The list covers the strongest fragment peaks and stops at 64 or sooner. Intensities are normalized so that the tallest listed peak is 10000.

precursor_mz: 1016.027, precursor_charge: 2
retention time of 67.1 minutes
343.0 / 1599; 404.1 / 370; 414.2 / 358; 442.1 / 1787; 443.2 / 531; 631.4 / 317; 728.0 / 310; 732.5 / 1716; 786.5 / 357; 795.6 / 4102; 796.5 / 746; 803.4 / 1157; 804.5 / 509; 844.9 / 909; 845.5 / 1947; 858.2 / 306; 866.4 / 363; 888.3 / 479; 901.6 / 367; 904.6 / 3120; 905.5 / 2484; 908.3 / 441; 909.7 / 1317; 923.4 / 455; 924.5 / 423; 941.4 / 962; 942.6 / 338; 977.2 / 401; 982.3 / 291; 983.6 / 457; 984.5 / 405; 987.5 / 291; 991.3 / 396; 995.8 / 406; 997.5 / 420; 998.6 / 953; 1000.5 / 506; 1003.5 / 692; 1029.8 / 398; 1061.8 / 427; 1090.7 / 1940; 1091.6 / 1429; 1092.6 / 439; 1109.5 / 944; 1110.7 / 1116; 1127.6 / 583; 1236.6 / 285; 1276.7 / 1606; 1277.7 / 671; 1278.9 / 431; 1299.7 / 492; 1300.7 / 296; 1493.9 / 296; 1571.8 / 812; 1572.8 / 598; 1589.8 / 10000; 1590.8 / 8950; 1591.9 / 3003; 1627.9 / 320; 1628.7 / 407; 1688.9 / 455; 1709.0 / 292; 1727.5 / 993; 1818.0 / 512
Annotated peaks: no ion series assigned
Plausible peptides: unassigned
Precursor neutral mass: 2030.039 Da

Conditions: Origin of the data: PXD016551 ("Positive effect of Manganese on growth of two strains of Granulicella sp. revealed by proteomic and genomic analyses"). The sample was obtained from Granulicella sp. Experimental condition: strain: 5B5; genome: CP046444; material: cells (cytosolic protein extract); time: day 4 of growth; medium: PSYL5 medium. Protease for the digest: trypsin. Which instrument and fragmentation? LTQ Orbitrap Velos and CID. Fragment tolerance: 0.5 m/z.